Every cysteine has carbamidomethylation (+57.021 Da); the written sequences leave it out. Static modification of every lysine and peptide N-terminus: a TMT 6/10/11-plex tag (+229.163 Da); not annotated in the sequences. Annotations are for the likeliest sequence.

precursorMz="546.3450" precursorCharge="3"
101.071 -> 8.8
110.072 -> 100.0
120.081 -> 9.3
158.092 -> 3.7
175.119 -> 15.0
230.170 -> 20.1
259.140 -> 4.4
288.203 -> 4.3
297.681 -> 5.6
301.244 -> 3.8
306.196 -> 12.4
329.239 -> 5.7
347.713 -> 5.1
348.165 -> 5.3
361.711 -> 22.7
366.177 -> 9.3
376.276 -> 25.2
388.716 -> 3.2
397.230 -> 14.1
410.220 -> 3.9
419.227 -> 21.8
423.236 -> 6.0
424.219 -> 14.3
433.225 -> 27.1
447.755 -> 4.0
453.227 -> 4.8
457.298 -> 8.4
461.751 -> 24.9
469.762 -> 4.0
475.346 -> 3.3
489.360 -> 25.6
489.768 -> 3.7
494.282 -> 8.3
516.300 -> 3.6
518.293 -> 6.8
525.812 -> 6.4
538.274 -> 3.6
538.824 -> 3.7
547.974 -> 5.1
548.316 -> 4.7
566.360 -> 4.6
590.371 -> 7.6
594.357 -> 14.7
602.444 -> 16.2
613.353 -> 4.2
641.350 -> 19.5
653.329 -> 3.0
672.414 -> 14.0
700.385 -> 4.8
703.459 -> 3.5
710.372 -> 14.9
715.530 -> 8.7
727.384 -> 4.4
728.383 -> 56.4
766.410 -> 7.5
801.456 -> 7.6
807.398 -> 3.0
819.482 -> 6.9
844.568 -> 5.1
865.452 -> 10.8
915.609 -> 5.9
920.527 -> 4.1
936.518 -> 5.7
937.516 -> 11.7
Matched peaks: Imm-Q at 101.071, Imm-H at 110.072, cleaved tag at 230.170, b3^2 at 297.681, b4^2 at 361.711, y1 at 376.276, b5-NH3^2 at 388.716, b5^2 at 397.230, b2 at 457.298, b6^2 at 461.751, y2 at 489.360, b7^2 at 518.293, a3 at 566.360, b3 at 594.357, y3 at 602.444, y4 at 715.530, y5 at 844.568, y6 at 915.609
Call: LNHQAELLLK (firm)
Modifications: only the fixed ones
Elemental formula: C69[13C]8H131N17[15N]2O19
Bonds covered: 8 of 9
Observed mass: 1636.013 Da
Residues the ladder does not order: L1-N2

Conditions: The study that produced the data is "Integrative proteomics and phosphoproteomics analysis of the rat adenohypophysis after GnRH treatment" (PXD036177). Species sampled: Rattus norvegicus. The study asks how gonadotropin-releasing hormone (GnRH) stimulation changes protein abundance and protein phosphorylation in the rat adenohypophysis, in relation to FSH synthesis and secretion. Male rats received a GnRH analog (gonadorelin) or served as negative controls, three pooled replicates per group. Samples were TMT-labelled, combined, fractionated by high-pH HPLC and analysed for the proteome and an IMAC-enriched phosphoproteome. Experimental condition: material: adenohypophysis; multiplexed conditions: negative control and GnRH (gonadorelin) treated. Proteolytic enzyme: trypsin. Spectra were acquired by HCD fragmentation; the instrument was Q Exactive HF.